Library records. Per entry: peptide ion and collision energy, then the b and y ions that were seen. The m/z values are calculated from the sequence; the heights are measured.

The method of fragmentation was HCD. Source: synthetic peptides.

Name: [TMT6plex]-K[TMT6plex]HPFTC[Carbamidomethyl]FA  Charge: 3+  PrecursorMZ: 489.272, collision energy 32
237.123;25% "y2" / 294.218;5% "b1^2" / 362.747;100% "b2^2" / 397.154;2% "y3" / 411.274;7% "b3^2" /
484.808;46% "b4^2" / 535.332;50% "b5^2" / 587.428;5% "b1" / 615.347;41% "b6^2" / 688.881;3% "b7^2" /
724.487;6% "b2"

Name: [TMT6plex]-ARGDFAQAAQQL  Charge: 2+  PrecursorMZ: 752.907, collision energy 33
132.102;3% "y1" / 260.160;18% "y2" / 301.207;2% "b1" / 388.219;6% "y3" / 424.235;3% "b6^2" /
457.308;3% "b2" / 459.256;2% "y4" / 488.264;30% "b7^2" / 523.783;49% "b8^2" / 530.293;1% "y5" /
559.301;60% "b9^2" / 623.331;100% "b10^2" / 629.357;21% "b4" / 658.352;2% "y6" / 687.360;73% "b11^2" /
776.425;3% "b5" / 847.462;7% "b6" / 876.457;1% "y8" / 975.521;14% "b7" / 1046.558;15% "b8" /
1117.595;27% "b9" / 1245.654;19% "b10"

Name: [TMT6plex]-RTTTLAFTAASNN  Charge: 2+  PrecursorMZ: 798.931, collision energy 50
133.061;45% "y1" / 247.104;10% "y2" / 334.136;3% "y3" / 386.271;26% "b1" / 437.271;100% "b6^2" /
487.319;4% "b2" / 510.806;29% "b7^2" / 561.329;7% "b8^2" / 588.367;6% "b3" / 689.414;24% "b4" /
802.498;44% "b5" / 873.536;56% "b6" / 1020.604;8% "b7" / 1121.652;3% "b8"

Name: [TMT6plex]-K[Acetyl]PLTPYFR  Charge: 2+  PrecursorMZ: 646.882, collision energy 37
175.119;34% "y1" / 322.187;5% "y2" / 356.234;11% "b4^2" / 400.276;100% "b1" / 497.328;2% "b2" /
582.303;15% "y4" / 610.413;13% "b3" / 683.351;5% "y5" / 711.460;29% "b4" / 796.435;3% "y6" /
893.488;93% "y7" / 971.576;7% "b6" / 1118.645;5% "b7"

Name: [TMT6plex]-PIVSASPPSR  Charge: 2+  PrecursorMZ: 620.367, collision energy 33
175.119;49% "y1" / 440.307;51% "b2" / 456.257;40% "y4" / 539.375;45% "b3" / 543.289;16% "y5" /
614.326;30% "y6" / 626.407;21% "b4" / 697.445;34% "b5" / 701.358;60% "y7" / 784.477;100% "b6" /
800.426;45% "y8" / 913.510;16% "y9"

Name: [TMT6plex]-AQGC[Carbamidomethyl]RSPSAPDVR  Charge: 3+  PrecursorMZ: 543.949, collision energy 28
175.119;4% "y1" / 274.187;100% "y2" / 401.713;3% "b5^2" / 445.229;2% "b6^2" / 572.790;3% "b9^2" /
678.830;89% "b11^2" / 741.389;1% "y7"

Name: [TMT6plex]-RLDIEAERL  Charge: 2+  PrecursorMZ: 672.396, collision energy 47
132.102;13% "y1" / 288.203;54% "y2" / 386.271;52% "b1" / 417.246;10% "y3" / 428.758;55% "b5^2" /
464.277;13% "b6^2" / 488.283;48% "y4" / 499.355;13% "b2" / 528.798;32% "b7^2" / 614.382;94% "b3" /
617.325;100% "y5" / 727.466;13% "b4" / 730.409;54% "y6" / 845.436;48% "y7" / 856.509;36% "b5" /
927.546;10% "b6" / 958.520;14% "y8"

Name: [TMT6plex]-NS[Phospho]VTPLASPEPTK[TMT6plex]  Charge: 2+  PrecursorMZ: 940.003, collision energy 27
344.213;21% "b1" / 376.276;26% "y1" / 477.323;2% "y2" / 511.211;26% "b2" / 574.376;100% "y3" /
584.842;2% "y9^2" / 610.280;7% "b3" / 635.366;2% "y10^2" / 703.419;4% "y4" / 711.328;37% "b4" /
800.472;68% "y5" / 887.504;58% "y6" / 921.464;24% "b6" / 958.541;29% "y7" / 992.502;26% "b7" /
1071.625;3% "y8" / 1079.534;6% "b8" / 1168.677;68% "y9" / 1269.725;28% "y10" / 1305.629;15% "b10" /
1368.794;13% "y11"

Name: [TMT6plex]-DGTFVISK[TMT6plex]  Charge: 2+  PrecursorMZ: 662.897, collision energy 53
345.197;70% "b1" / 376.276;19% "y1" / 402.219;40% "b2" / 463.308;28% "y2" / 503.266;100% "b3" /
576.392;9% "y3" / 650.335;53% "b4" / 675.460;2% "y4" / 749.403;12% "b5"

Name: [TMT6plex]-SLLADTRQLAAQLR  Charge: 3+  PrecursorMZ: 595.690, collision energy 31
175.119;3% "y1" / 430.286;2% "b2" / 493.795;2% "b7^2" / 528.817;100% "y9^2" / 543.370;2% "b3" /
558.336;2% "y5" / 614.407;2% "b4" / 649.885;1% "b10^2" / 671.420;2% "y6" / 685.404;2% "b11^2" /
729.434;44% "b5" / 749.433;4% "b12^2" / 799.478;3% "y7" / 805.975;2% "b13^2"